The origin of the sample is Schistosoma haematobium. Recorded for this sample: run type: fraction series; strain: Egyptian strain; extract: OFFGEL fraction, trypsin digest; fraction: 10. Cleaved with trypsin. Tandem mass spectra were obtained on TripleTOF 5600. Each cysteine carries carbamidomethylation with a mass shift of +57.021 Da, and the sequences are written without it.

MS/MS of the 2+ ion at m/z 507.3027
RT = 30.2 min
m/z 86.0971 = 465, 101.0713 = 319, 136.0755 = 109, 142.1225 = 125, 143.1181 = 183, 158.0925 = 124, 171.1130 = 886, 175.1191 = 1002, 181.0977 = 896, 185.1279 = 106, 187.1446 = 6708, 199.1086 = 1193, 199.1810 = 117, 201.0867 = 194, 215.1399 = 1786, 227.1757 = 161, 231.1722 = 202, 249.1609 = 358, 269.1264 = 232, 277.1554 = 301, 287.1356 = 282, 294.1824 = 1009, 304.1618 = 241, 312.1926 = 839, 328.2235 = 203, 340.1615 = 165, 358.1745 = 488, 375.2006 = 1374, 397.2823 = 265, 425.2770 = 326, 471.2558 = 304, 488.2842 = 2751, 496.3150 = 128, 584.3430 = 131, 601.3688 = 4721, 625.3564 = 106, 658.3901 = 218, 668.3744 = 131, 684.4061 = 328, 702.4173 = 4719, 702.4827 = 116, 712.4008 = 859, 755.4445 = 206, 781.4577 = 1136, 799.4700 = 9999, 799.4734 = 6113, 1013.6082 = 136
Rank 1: TLPTLLAER, 99%
Modifications: none
Molecular formula: C45H80N12O14
Monoisotopic mass: 1012.5917 Da
Precursor error: -0.8 ppm
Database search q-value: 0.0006
Protein's organism: Schistosoma haematobium
Measured neutral mass: 1012.591 Da
Identified fragments:
86.0971 → imm. L/I
158.0925 → y1-NH3
171.1130 → int. PT-CO
175.1191 → y1
181.0977 → int. PT-H2O
185.1279 → int. LA
187.1446 → a2
199.1086 → int. PT
199.1810 → int. LL-CO
201.0867 → int. AE
215.1399 → b2
227.1757 → int. LL
287.1356 → y2-NH3
294.1824 → b3-H2O
304.1618 → y2
312.1926 → b3
328.2235 → int. TLL
358.1745 → y3-NH3
375.2006 → y3
425.2770 → int. LPTL
471.2558 → y4-NH3
488.2842 → y4
496.3150 → int. PTLLA
584.3430 → y5-NH3
601.3688 → y5
625.3564 → int. PTLLAE
684.4061 → y6-H2O
702.4173 → y6
781.4577 → y7-H2O
799.4700 → y7
1013.6082 → parent